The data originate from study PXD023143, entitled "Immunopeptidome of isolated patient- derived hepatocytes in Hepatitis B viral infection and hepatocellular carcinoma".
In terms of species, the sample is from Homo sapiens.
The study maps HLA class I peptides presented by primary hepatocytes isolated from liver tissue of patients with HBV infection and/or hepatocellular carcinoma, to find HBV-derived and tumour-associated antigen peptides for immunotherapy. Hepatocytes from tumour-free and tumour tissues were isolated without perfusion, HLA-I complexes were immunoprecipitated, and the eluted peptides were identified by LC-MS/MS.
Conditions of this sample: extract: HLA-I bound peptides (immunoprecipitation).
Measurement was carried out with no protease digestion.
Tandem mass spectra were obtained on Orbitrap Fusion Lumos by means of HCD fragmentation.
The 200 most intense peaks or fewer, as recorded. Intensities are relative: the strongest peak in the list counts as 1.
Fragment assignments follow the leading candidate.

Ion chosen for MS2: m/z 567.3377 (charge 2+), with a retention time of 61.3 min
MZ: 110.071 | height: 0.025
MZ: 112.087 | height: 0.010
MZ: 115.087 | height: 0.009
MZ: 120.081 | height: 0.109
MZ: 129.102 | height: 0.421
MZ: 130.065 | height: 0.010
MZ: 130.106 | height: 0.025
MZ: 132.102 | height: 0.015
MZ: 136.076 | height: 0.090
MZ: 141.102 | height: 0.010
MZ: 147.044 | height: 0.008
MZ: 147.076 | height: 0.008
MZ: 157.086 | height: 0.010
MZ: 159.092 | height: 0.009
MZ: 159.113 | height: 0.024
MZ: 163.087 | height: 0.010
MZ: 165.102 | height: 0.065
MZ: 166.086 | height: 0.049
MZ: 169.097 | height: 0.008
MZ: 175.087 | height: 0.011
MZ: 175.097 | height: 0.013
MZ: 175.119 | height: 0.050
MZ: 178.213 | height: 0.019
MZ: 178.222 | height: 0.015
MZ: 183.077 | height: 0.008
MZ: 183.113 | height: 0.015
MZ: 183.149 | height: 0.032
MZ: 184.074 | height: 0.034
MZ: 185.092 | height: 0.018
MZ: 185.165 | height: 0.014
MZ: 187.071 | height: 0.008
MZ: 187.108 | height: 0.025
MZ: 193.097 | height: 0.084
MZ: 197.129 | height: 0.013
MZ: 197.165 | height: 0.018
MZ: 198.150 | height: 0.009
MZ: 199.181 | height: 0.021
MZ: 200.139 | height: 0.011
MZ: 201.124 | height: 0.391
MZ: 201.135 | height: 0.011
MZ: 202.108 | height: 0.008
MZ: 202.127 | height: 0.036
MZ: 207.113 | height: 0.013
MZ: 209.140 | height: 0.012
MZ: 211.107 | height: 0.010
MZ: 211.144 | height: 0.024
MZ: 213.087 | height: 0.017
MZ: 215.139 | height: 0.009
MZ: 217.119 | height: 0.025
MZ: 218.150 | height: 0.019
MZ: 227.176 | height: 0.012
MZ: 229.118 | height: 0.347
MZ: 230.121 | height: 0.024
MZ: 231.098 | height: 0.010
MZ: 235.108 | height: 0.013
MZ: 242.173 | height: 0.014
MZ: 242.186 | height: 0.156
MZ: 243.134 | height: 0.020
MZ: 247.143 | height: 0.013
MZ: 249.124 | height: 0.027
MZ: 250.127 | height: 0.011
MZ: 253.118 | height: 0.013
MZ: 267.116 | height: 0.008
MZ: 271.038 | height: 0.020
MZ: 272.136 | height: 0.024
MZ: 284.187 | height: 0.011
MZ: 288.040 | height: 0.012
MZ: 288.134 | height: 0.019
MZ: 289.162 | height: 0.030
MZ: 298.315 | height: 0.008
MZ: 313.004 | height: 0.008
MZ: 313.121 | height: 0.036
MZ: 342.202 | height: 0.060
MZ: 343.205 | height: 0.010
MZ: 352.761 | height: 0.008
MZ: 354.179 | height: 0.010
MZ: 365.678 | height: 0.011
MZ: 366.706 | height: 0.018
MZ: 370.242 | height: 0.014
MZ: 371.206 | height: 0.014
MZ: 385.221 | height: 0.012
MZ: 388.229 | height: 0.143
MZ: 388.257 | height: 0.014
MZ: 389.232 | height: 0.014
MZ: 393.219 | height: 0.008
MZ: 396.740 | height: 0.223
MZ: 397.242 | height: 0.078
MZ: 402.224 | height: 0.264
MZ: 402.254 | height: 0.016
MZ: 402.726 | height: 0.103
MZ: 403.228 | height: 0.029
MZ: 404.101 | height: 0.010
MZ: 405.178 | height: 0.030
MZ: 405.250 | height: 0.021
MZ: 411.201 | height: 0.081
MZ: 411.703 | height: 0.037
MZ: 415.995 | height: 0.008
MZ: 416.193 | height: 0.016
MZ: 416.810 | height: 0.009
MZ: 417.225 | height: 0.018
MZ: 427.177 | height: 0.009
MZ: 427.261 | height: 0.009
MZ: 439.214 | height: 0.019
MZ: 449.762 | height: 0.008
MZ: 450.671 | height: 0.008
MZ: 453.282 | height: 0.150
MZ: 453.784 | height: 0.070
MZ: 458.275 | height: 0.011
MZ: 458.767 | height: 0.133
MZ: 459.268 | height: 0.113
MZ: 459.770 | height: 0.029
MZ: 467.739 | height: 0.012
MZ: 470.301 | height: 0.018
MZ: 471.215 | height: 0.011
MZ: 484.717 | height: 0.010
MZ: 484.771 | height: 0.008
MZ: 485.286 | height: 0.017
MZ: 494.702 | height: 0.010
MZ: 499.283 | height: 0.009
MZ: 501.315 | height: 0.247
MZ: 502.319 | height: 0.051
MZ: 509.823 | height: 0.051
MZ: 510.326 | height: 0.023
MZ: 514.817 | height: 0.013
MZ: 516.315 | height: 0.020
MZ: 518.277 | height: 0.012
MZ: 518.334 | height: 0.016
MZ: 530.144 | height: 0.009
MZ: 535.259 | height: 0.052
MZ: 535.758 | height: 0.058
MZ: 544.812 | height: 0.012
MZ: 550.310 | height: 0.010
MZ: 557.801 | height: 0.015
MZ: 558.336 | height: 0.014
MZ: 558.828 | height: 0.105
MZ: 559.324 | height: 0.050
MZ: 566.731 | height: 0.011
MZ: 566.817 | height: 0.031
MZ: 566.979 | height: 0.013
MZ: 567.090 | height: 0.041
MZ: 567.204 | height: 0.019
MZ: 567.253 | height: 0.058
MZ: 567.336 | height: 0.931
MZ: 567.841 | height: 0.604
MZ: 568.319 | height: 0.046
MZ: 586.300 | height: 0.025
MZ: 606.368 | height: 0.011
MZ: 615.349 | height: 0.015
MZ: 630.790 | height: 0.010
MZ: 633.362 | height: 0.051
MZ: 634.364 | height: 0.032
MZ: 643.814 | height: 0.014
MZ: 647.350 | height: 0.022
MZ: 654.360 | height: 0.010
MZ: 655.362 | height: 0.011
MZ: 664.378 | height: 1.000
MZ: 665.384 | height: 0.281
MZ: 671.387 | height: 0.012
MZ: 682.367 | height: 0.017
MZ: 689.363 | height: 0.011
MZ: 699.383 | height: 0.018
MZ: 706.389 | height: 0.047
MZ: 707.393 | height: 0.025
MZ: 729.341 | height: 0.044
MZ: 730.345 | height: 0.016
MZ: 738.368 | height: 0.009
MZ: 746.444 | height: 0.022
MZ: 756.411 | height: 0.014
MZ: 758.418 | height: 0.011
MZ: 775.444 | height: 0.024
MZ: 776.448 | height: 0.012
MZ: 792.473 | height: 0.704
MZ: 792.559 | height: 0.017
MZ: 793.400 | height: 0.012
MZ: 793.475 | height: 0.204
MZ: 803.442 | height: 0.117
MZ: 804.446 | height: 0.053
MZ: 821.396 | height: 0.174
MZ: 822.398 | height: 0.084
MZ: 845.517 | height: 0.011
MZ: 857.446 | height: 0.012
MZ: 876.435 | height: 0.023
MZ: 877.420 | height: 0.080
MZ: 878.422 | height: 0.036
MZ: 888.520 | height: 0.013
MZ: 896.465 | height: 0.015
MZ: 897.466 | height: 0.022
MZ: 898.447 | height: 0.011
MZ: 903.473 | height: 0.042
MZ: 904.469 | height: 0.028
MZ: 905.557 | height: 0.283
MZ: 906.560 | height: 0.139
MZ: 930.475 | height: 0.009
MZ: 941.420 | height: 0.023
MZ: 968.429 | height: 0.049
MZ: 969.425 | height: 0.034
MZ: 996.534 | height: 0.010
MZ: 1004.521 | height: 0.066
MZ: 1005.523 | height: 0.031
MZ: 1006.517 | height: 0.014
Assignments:
175.119: y1
289.162: y2
388.229: y3
501.315: y4
664.378: y5
792.473: y6
396.740: y6 2+
905.557: y7
453.282: y7 2+
509.823: y8 2+
229.118: b2
342.202: b3
470.301: b4
633.362: b5
746.444: b6
845.517: b7
272.136: y2-NH3
371.206: y3-NH3
647.350: y5-NH3
775.444: y6-NH3
211.107: b2-H2O
615.349: b5-H2O
201.124: a2
558.336: prec-H2O 2+
558.828: prec-NH3 2+
567.336: prec 2+
199.181: int(II-CO)
227.176: int(II)
242.186: int(IK)
405.250: int(IKY)
518.334: int(IIKY)
112.087: Imm-R-NH3
136.076: Imm-Y
202.127: a2 iso1
230.121: b2 iso1
343.205: b3 iso1
389.232: y3 iso1
397.242: y6 2+ iso1
453.784: y7 2+ iso1
502.319: y4 iso1
510.326: y8 2+ iso1
559.324: prec-NH3 2+ iso1
567.841: prec 2+ iso1
634.364: b5 iso1
665.384: y5 iso1
776.448: y6-NH3 iso1
793.475: y6 iso1
906.560: y7 iso1
Putative peptide: DIIKYIVNR
Probability correct: 99%
Modified residues: none
Chemical formula: C52H88N14O14
Monoisotopic mass: 1132.6604 Da
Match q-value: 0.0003
Measured neutral mass: 1132.661 Da